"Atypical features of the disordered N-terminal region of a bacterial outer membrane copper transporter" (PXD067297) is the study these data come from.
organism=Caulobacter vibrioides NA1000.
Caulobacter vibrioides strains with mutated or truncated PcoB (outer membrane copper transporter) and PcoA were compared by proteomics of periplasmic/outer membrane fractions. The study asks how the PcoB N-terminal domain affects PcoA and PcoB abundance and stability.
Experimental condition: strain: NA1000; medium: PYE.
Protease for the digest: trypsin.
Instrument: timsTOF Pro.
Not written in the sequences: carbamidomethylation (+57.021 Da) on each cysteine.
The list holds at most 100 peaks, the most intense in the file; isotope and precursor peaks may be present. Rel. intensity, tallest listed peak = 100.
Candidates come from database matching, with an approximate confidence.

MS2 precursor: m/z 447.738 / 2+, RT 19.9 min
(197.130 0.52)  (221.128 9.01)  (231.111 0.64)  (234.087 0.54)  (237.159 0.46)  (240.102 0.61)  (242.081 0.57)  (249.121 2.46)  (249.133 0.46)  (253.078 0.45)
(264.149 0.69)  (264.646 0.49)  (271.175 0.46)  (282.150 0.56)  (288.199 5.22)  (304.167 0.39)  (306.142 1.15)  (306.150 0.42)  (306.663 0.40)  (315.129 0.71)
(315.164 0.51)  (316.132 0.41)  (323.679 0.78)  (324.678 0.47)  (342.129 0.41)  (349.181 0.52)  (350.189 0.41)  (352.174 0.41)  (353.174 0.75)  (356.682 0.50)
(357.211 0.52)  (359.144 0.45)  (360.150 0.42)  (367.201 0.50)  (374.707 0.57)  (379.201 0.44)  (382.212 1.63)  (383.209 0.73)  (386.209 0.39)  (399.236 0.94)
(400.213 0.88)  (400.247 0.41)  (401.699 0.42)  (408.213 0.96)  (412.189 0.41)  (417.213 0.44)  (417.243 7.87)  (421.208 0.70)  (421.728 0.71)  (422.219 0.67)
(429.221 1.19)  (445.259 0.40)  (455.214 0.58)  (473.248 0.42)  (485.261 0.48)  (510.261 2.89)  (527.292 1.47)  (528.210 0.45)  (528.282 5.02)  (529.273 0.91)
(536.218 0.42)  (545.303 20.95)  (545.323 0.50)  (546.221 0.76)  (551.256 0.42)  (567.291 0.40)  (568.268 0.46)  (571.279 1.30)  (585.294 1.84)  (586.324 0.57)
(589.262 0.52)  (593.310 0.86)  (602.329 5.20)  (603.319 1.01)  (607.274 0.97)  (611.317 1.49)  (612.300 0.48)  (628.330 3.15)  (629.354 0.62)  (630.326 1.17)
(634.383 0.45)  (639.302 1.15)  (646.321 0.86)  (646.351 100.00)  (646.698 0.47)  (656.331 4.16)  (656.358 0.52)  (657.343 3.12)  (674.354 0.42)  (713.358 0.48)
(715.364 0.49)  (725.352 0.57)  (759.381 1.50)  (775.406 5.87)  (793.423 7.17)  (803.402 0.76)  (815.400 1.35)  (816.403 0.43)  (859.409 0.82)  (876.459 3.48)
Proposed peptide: TFTQEIR, probability 65% or TFTQELR, probability 30%
The I/L forms fit the peaks equally well.
Measured neutral mass: 893.461 Da
Marked peaks for the first candidate: [(646.351, "y_5"), (545.303, "y_4"), (221.128, "a_2"), (417.243, "y_3"), (793.423, "y_6"), (775.406, "y_6-H2O"), (288.199, "y_2"), (528.282, "y_4-NH3"), (628.330, "y_5-H2O"), (249.121, "b_2"), (527.292, "y_4-H2O"), (607.274, "b_5"), (399.236, "y_3-H2O"), (400.213, "y_3-NH3"), (323.679, "y_5^2+"), (264.149, "y_4-H2O^2+"), (231.111, "b_2-H2O"), (589.262, "b_5-H2O"), (315.164, "y_5-NH3^2+"), (264.646, "y_4-NH3^2+"), (271.175, "y_2-NH3")]